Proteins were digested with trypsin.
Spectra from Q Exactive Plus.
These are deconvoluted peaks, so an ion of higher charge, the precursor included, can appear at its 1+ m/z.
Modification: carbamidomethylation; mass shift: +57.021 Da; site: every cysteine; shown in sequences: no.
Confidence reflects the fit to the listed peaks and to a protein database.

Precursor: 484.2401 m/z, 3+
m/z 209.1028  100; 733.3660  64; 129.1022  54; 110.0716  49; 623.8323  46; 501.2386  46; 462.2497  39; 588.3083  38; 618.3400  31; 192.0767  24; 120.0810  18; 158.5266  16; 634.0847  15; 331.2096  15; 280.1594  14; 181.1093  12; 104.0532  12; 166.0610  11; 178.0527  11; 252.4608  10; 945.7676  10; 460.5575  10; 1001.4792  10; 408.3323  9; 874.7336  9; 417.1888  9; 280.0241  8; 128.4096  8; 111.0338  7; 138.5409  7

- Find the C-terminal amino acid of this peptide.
  Arginine, i.e. R.

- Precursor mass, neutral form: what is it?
  In daltons, 1449.698, from (m/z − 1.00728) × 3.

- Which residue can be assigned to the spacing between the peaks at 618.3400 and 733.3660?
  The gap amounts to 115.0260; the matching residue is aspartate (D) at residue mass 115.0269.

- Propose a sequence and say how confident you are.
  {"AHLQHMDGVMVGR": 0.99}

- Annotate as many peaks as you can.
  [(209.1028, "b(2)"), (733.3660, "y(7)"), (110.0716, "H immonium"), (501.2386, "y(9)²⁺"), (462.2497, "y(4)"), (618.3400, "y(6)"), (331.2096, "y(3)"), (181.1093, "a(2)"), (104.0532, "M immonium"), (460.5575, "y(12)³⁺"), (1001.4792, "y(9)"), (417.1888, "b(7)²⁺")]